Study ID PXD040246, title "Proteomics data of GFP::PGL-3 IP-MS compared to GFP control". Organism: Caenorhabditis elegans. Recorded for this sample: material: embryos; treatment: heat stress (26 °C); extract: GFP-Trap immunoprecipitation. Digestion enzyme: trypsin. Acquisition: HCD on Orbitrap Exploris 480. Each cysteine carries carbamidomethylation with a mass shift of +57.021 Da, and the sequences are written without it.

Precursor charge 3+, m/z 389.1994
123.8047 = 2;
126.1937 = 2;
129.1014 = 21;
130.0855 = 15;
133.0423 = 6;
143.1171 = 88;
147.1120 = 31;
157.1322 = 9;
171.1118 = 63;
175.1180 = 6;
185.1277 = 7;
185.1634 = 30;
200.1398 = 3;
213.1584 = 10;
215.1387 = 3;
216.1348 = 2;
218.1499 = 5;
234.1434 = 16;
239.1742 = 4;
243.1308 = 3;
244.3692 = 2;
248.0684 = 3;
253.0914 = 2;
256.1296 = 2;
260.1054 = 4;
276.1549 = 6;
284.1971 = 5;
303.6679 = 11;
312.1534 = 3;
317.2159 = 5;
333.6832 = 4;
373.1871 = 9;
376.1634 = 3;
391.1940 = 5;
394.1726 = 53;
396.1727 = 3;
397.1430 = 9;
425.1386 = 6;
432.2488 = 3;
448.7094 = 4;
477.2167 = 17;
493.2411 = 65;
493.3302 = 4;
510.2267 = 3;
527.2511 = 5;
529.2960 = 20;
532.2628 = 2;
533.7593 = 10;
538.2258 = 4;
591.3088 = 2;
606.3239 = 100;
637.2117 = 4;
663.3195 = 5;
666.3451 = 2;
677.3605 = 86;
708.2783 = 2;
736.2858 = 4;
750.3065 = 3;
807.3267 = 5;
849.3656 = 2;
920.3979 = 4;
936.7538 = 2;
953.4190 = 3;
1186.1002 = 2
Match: VLGDDHPDVAK
ID confidence: confident, 99%
Lower-ranked matches: none
Mods: none | Calculated monoisotopic mass: 1164.5775 Da | Error: -1.0 ppm | Share of listed intensity explained: 24% | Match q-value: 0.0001 | From protein: Kinesin light chain (klc-2, P46822) | Location: 323-333 | Species: Caenorhabditis elegans | Residues whose order the peaks leave open: none
Assignments: 129.1014 y1-H2O, 130.0855 y1-NH3, 147.1120 y1, 185.1634 a2, 200.1398 y2-H2O, 213.1584 b2, 218.1499 y2, 312.1534 internal PDV, 317.2159 y3, 333.6832 y6^2+, 391.1940 y7^2+, 425.1386 internal GDDH, 432.2488 y4, 448.7094 y8^2+, 477.2167 y9^2+, 529.2960 y5, 533.7593 y10^2+, 666.3451 y6, 849.3656 b8, 953.4190 y9